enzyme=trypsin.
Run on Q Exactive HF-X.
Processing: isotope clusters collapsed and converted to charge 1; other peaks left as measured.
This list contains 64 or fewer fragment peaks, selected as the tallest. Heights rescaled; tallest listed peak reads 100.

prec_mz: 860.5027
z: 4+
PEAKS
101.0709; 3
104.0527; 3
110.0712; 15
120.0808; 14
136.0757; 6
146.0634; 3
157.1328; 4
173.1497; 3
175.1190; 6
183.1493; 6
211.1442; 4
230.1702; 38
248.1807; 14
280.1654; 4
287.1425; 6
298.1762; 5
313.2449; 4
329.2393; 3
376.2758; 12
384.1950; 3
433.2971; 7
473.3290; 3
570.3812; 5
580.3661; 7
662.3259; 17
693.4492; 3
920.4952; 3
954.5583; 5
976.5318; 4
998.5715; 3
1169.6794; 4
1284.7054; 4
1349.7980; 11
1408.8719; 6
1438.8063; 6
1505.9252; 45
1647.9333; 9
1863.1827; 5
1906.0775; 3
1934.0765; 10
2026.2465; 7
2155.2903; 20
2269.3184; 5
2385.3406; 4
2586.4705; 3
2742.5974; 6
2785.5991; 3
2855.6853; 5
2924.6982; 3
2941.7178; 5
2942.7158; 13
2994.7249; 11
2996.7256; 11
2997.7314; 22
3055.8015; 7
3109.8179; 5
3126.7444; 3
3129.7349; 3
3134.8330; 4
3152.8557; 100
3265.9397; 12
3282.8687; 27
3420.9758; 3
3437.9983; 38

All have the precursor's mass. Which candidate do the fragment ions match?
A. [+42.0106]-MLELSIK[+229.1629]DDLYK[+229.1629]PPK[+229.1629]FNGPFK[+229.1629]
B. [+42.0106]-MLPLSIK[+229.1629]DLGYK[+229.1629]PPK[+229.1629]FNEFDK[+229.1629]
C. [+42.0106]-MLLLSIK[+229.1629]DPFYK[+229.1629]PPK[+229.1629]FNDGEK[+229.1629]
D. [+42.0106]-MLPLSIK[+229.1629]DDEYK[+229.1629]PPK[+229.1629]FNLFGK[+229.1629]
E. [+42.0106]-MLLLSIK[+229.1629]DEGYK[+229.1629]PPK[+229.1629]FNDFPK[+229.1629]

Option D: [+42.0106]-MLPLSIK[+229.1629]DDEYK[+229.1629]PPK[+229.1629]FNLFGK[+229.1629].

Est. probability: 0.99
Interpreted peaks:
- y1, 376.2758
- y2, 433.2971
- y3, 580.3661
- y4, 693.4492
- y6, 954.5583
- y8, 1408.8719
- y9, 1505.9252
- y10, 1863.1827
- y11, 2026.2465
- y12, 2155.2903
- y14, 2385.3406
- y15, 2742.5974
- y16, 2855.6853
- y17, 2942.7158
- y18, 3055.8015
- y19, 3152.8557
- y20, 3265.9397
- b2, 287.1425
- b3, 384.1950
- b8, 1169.6794
- b9, 1284.7054
- b12, 1934.0765
- y17-H2O, 2924.6982
- y19-H2O, 3134.8330
- a1, 146.0634
- a12, 1906.0775
- internal LP-CO, 183.1493
- internal LP, 211.1442
- internal PLS-H2O, 280.1654
- internal PLS, 298.1762
- imm(M), 104.0527
- imm(F), 120.0808
- imm(Y), 136.0757
- whole tag, 230.1702